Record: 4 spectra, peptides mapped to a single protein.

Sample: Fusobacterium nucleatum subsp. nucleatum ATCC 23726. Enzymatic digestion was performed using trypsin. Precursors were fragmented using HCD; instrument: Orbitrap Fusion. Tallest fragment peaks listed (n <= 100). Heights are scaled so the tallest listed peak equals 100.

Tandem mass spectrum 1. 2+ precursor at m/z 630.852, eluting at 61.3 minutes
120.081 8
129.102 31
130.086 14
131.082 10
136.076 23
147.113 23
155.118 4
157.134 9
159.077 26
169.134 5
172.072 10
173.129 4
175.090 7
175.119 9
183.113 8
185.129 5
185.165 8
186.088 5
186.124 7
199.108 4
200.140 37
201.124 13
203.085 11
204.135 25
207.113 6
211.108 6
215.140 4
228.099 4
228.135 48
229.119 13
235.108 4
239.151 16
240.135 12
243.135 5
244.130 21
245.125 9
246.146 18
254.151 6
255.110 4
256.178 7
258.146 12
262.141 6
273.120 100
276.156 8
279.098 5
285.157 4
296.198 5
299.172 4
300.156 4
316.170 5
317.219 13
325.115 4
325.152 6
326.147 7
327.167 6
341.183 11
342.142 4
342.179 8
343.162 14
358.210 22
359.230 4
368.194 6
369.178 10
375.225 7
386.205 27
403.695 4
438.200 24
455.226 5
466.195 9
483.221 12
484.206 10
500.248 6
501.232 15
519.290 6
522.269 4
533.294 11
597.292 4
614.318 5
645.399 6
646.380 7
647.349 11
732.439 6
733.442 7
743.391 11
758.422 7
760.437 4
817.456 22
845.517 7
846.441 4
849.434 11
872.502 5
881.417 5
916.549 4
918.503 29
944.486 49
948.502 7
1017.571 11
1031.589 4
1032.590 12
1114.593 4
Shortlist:
- VRPYIEADLGK - near certain, 99%
Ions assigned: {"147.113": "y1", "204.135": "y2", "317.219": "y3", "256.178": "b2", "758.422": "b6", "944.486": "b8", "1114.593": "b10", "129.102": "y1-H2O", "130.086": "y1-NH3", "186.124": "y2-H2O", "614.318": "y6-H2O", "239.151": "b2-NH3", "136.076": "Y immonium"}
Probable second peptide in the scan: NLGEISITAGKR, 2+, precursor 629.86. Ions: y1 175.119, b2 228.135, b3 285.157, y7 732.439, y8 845.517, y10 1031.589

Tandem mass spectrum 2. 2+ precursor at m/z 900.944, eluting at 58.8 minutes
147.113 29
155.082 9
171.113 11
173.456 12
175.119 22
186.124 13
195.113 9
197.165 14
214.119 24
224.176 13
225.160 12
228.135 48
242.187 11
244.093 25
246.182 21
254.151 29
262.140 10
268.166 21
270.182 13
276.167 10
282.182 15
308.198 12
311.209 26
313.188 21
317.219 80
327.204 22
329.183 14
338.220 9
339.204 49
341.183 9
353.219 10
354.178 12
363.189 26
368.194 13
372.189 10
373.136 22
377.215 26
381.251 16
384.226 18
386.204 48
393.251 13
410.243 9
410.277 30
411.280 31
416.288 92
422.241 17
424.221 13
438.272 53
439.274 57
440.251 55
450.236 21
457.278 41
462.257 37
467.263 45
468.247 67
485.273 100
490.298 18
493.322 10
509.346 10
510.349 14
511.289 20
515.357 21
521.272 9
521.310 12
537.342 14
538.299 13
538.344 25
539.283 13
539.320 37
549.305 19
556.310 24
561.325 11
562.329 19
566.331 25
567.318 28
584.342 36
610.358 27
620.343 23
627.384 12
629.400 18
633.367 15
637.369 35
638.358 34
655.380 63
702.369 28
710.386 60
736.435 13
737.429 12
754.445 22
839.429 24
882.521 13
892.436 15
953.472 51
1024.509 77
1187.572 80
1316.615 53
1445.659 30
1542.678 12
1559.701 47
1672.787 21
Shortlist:
- KLNEEYANEGYITTR - near certain, 99%
Ions assigned: {"175.119": "y1", "276.167": "y2", "377.215": "y3", "490.298": "y4", "710.386": "y6", "839.429": "y7", "953.472": "y8", "1024.509": "y9", "1187.572": "y10", "1316.615": "y11", "1445.659": "y12", "1559.701": "y13", "1672.787": "y14", "242.187": "b2", "485.273": "b4", "1542.678": "y13-NH3", "224.176": "b2-H2O", "225.160": "b2-NH3", "338.220": "b3-H2O", "339.204": "b3-NH3", "467.263": "b4-H2O", "468.247": "b4-NH3", "457.278": "a4", "892.436": "precursor-NH3^2", "373.136": "internal NEE"}

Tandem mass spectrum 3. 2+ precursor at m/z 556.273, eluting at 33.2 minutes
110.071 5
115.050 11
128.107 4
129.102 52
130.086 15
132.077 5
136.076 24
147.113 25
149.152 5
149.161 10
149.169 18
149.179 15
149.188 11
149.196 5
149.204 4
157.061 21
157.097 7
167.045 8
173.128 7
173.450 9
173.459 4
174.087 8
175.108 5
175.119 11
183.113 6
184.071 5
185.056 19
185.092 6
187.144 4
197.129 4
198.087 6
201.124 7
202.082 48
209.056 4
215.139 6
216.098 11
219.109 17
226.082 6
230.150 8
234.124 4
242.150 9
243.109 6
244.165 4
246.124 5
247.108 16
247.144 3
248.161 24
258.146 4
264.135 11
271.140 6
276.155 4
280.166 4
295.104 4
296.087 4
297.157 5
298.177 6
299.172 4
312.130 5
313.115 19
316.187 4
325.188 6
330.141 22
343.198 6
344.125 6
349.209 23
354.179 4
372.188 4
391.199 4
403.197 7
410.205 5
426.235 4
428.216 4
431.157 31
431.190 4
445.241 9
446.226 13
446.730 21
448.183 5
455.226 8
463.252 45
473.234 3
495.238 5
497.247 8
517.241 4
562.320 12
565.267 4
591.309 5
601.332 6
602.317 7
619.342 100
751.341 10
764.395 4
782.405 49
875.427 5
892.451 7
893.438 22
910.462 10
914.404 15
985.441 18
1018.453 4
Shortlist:
- SNQYGVNTTK - near certain, 99%
Ions assigned: {"147.113": "y1", "248.161": "y2", "349.209": "y3", "463.252": "y4", "562.320": "y5", "619.342": "y6", "782.405": "y7", "910.462": "y8", "202.082": "b2", "330.141": "b3", "129.102": "y1-H2O", "130.086": "y1-NH3", "230.150": "y2-H2O", "445.241": "y4-H2O", "446.226": "y4-NH3", "601.332": "y6-H2O", "602.317": "y6-NH3", "764.395": "y7-H2O", "892.451": "y8-H2O", "893.438": "y8-NH3", "446.730": "y8-H2O^2", "184.071": "b2-H2O", "185.056": "b2-NH3", "312.130": "b3-H2O", "313.115": "b3-NH3", "174.087": "a2", "157.097": "internal GV", "198.087": "internal NT-H2O", "216.098": "internal NT", "243.109": "internal NQ", "271.140": "internal GVN", "372.188": "internal GVNT", "136.076": "Y immonium"}

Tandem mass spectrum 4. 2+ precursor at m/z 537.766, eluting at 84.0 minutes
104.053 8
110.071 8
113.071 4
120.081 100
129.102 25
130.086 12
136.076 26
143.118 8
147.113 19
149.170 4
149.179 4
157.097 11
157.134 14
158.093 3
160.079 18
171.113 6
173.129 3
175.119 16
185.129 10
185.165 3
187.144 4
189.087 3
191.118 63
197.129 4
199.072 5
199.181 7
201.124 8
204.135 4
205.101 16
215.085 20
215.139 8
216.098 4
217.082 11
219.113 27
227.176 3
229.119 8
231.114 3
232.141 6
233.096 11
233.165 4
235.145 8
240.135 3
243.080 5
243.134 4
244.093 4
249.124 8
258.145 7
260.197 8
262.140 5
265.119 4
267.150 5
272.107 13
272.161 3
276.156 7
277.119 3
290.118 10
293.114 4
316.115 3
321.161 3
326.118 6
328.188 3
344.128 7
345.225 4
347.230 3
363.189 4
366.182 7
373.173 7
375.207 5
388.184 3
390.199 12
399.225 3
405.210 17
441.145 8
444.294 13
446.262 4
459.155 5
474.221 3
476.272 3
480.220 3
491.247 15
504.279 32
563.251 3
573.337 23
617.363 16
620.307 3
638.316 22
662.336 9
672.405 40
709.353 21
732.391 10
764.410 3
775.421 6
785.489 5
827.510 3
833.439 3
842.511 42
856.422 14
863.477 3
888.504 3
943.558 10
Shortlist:
- AFFAFTNEK - near certain, 99%
Ions assigned: {"147.113": "y1", "276.156": "y2", "390.199": "y3", "491.247": "y4", "638.316": "y5", "709.353": "y6", "856.422": "y7", "219.113": "b2", "366.182": "b3", "129.102": "y1-H2O", "130.086": "y1-NH3", "258.145": "y2-H2O", "373.173": "y3-NH3", "474.221": "y4-NH3", "620.307": "y5-H2O", "191.118": "a2", "120.081": "F immonium"}
Probable second peptide in the scan: MTGIVEVIGR, 2+, precursor 537.80. Ions: y1 175.119, y2 232.141, b2 233.096, b3 290.118, y3 345.225, y4 444.294, y5 573.337, y6 672.405, y7 785.489, y8 842.511, y9 943.558

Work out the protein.
POTRA domain protein, ShlB-type (tpsB2, D5RCX9).

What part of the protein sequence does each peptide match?
KLNEEYANEGYITTR (113-127), AFFAFTNEK (166-174), SNQYGVNTTK (317-326), VRPYIEADLGK (507-517).

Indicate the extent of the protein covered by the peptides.
8%, that is 45 of 580 residues.